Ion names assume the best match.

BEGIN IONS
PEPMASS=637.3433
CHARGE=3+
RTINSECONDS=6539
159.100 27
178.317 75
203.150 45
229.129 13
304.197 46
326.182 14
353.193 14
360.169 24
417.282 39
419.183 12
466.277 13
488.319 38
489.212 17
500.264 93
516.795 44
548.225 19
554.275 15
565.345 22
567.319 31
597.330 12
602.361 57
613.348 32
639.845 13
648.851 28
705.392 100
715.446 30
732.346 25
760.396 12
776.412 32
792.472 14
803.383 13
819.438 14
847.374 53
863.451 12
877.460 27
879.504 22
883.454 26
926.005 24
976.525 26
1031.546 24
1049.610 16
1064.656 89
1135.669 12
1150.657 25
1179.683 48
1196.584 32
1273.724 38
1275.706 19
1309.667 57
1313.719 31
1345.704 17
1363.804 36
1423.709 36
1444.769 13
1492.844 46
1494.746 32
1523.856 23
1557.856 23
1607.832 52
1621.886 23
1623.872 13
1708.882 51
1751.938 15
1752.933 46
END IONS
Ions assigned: 159.10 is z1 +R, 419.18 is z3 +EM, 548.23 is z4 +E, 732.35 is z6 +AL, 847.37 is z7 +D, 1196.58 is z10 +LVH, 1309.67 is z11 +L, 1423.71 is z12 +N, 1494.75 is z13 +A, 1607.83 is z14 +L, 1708.88 is z15 +T, 883.45 is z16++ +G, 203.15 is c2 +KG, 304.20 is c3 +T, 417.28 is c4 +L, 488.32 is c5 +A, 602.36 is c6 +N, 715.45 is c7 +L, 1064.66 is c10 +LVH, 1179.68 is c11 +D, 1363.80 is c13 +AL, 1492.84 is c14 +E, 1621.89 is c15 +E, 1752.93 is c16 +M, 567.32 is b6-H2O
Top candidate: KGTLANLLVHDALEEMR - 0.99
PTMs: none; Elemental formula: C82H140N24O26S; Theoretical neutral mass: 1909.0091 Da; Precursor mass error: -0.6 ppm; Explained intensity: 50%; Precursor neutral mass: 1909.008 Da; Stretches of unproven order: L8-H10, A12-L13

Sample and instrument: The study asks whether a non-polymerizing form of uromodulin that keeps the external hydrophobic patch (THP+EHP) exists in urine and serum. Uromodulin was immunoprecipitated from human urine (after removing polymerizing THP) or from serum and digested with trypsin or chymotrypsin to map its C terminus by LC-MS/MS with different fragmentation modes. Sample details: organism: Homo sapiens; method: Orbitrap Fusion Lumos, trypsin digest, EThcD. Protease used: trypsin. Fragmentation mode: EThcD.